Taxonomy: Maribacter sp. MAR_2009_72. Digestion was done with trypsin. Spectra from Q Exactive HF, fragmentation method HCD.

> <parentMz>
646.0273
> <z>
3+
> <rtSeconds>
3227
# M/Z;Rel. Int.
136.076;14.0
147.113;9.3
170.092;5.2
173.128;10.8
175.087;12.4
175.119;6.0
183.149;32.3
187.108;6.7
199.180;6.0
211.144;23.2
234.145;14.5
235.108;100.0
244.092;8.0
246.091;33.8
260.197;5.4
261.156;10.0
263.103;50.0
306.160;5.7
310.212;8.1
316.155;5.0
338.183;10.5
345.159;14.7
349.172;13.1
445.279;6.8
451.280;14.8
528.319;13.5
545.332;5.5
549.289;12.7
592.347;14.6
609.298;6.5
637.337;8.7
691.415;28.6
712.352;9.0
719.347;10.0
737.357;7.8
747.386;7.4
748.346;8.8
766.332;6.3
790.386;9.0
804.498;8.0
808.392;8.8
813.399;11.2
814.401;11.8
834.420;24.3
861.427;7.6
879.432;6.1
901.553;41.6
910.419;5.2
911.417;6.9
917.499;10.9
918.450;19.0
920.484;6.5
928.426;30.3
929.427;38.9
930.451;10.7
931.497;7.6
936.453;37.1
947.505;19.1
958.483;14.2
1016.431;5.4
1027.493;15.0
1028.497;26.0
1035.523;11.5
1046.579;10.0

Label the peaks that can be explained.
mz,ion
147.113,y1
261.156,y2
445.279,y4
592.347,y5
691.415,y6
804.498,y7
901.553,y8
451.280,y8^2+
609.298,b6
737.357,b7
808.392,b8
879.432,b9
936.453,b10
1035.523,b11
719.347,b7-H2O
790.386,b8-H2O
861.427,b9-H2O
918.450,b10-H2O
310.212,int VPI
338.183,int ISH
528.319,int PIVFA

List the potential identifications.
EAISHAQAAGVPIVFAINK
Match probability: 99%